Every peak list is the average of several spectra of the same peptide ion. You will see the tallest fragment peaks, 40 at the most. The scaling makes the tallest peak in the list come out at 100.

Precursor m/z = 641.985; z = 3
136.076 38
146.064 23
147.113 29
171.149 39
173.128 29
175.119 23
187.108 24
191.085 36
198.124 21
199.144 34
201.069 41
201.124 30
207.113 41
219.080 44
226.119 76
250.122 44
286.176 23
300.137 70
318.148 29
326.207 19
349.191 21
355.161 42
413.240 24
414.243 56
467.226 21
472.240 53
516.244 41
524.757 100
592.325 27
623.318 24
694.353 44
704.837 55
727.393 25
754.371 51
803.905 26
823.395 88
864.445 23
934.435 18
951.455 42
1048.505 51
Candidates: {"MSVVVAENTEHHQLVCK": 0.99}
Calculated monoisotopic mass: 1922.9343 Da
Cleavages seen: 9 of 16
Protein: Magnesium-transporting ATPase, P-type 1 (mgtA, P0ABB8)
Position in protein: 452-468
Identified fragments: 300.137 -> b3-18; 704.837 -> y12(2+); 754.371 -> y13(2+); 250.122 -> y2; 219.080 -> b2; 201.069 -> b2-18; 191.085 -> a2; 318.148 -> b3; 147.113 -> y1; 803.905 -> y14(2+); 727.393 -> y6; 864.445 -> y7; 286.176 -> int. SVV; 349.191 -> y3

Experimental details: The sample was obtained from Escherichia coli. The spectra were recorded with HCD fragmentation.